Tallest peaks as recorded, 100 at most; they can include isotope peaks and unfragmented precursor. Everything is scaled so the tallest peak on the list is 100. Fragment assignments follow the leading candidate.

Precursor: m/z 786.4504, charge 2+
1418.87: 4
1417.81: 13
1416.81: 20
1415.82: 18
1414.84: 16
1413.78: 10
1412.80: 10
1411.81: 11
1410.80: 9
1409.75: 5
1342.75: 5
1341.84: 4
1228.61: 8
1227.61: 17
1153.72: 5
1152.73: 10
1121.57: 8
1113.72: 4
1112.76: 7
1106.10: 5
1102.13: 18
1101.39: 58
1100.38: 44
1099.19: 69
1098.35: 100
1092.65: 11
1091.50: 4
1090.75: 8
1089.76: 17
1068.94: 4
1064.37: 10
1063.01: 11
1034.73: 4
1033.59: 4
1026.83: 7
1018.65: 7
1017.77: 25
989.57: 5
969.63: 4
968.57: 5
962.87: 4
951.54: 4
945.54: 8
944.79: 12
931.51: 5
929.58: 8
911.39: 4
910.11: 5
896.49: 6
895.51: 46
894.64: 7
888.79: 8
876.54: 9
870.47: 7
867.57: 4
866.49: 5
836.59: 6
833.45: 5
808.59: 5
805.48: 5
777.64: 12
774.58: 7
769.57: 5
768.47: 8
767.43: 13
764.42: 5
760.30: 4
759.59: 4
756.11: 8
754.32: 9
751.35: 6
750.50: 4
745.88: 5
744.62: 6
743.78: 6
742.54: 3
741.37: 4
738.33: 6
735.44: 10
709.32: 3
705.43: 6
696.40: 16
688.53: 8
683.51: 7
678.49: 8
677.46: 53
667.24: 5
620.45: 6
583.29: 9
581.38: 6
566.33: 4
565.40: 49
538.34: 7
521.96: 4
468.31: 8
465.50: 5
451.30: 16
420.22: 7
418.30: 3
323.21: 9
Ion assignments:
* 420.22 = b1
* 451.30 = y1
* 565.40 = b2-18
* 583.29 = b2
* 677.46 = y3
* 696.40 = b3
* 767.43 = b4
* 768.47 = b4 isotope
* 777.64 = precursor-18^2
* 805.48 = y4
* 876.54 = y5
* 895.51 = b5
* 896.49 = b5 isotope
* 989.57 = y6
* 1121.57 = b7
* 1152.73 = y7
* 1153.72 = y7 isotope
Sequences that fit: {"(tmtpro)-DYLAQPEK(tmtpro)": 0.99}
PTMs: a TMTpro tag on the N-terminus and a TMTpro tag on K8
Molecular formula: C59[13C]14H116N12[15N]4O21
Calculated mass: 1570.8852 Da
Precursor mass error: +0.7 ppm
Species: Homo sapiens
Measured neutral mass: 1570.886 Da
Order not shown by the fragments: P6-E7

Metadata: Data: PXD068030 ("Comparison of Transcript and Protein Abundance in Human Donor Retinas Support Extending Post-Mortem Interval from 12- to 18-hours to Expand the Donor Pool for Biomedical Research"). Origin (species): Homo sapiens. Enzymatic digestion was performed using trypsin. Recorded with CID fragmentation (instrument: Orbitrap Eclipse). Fragment m/z values are accurate only to about 0.5.